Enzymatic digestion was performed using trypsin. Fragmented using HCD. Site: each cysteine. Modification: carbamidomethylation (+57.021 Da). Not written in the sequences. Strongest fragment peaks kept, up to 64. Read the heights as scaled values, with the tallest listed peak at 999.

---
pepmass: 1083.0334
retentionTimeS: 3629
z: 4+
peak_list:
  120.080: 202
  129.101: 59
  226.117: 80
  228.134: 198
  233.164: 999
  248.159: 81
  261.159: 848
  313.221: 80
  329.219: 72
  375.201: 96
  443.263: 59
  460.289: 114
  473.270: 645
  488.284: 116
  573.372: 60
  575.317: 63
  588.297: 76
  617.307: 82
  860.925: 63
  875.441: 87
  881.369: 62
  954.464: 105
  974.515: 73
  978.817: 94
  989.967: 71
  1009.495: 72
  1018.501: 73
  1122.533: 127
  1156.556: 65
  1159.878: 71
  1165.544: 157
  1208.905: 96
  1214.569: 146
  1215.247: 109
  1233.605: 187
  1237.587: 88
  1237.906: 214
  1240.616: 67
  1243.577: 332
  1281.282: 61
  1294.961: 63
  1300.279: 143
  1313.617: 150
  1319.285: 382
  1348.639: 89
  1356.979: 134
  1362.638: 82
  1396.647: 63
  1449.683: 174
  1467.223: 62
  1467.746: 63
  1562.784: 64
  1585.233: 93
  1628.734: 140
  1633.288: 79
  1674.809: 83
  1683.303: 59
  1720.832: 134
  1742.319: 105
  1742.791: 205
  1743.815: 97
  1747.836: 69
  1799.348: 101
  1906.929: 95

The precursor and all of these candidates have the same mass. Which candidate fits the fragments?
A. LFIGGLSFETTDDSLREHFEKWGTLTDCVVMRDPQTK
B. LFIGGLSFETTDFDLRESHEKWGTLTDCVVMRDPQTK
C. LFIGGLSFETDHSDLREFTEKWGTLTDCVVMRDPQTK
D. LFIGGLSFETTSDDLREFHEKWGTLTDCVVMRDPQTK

A, that is, LFIGGLSFETTDDSLREHFEKWGTLTDCVVMRDPQTK. The matched b and y ions number 27 for A, 25 for B, 25 for C and 25 for D.

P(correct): 99%
Identified fragments:
y2+: 248.159
y4+: 473.270
y5+: 588.297
y7+: 875.441
y8+: 974.515
y10+: 1233.605
y10++: 617.307
y11+: 1348.639
y12+: 1449.683
y13+: 1562.784
y15+: 1720.832
y15++: 860.925
y16+: 1906.929
y24++: 1467.223
y28++: 1683.303
y28+++: 1122.533
y29++: 1747.836
y29+++: 1165.544
y30+++: 1214.569
y31+++: 1243.577
y32+++: 1281.282
y33+++: 1300.279
y34+++: 1319.285
y35+++: 1356.979
b2+: 261.159
b5+: 488.284
b13+: 1396.647
y1-H2O+: 129.101
y4-H2O++: 228.134
y17-NH3++: 1009.495
a2+: 233.164
a5+: 460.289
int PQ: 226.117
int FIGG: 375.201
immonium F: 120.080